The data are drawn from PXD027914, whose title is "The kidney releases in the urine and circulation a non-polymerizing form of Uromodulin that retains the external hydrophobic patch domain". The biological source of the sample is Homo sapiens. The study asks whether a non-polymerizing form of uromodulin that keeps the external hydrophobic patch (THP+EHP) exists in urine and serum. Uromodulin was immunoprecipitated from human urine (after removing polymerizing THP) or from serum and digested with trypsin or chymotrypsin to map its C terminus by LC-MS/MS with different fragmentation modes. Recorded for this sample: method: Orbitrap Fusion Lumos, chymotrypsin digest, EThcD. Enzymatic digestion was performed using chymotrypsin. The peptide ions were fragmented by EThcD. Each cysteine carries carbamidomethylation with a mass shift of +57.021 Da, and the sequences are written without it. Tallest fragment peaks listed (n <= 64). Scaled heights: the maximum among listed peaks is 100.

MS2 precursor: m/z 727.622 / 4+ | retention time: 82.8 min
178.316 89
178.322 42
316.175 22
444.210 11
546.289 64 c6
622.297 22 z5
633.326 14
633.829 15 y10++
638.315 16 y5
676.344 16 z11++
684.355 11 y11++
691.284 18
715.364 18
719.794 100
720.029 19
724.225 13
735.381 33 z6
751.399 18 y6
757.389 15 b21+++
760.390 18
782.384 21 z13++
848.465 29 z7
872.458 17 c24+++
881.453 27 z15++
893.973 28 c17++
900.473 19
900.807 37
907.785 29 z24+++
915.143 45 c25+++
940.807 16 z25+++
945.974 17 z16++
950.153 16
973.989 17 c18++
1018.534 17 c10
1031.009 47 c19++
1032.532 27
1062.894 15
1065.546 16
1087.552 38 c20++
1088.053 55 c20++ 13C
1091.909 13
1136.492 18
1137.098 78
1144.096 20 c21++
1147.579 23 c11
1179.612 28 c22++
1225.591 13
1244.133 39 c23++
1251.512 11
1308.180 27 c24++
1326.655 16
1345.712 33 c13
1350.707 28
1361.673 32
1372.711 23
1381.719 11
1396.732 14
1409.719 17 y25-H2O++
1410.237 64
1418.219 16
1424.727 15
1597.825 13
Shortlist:
1. AVAATDCIAKEVVDPTKCNLLAEKQY: confident
Modified residues: only the fixed ones | Elemental formula: C125H207N33O42S2 | Calculated mass: 2906.4518 Da | Backbone bonds with an ion: 17 of 25 | Neutral mass: 2906.459 Da | Residues whose order the peaks leave open: A3-D6, C7-K10, D14-P15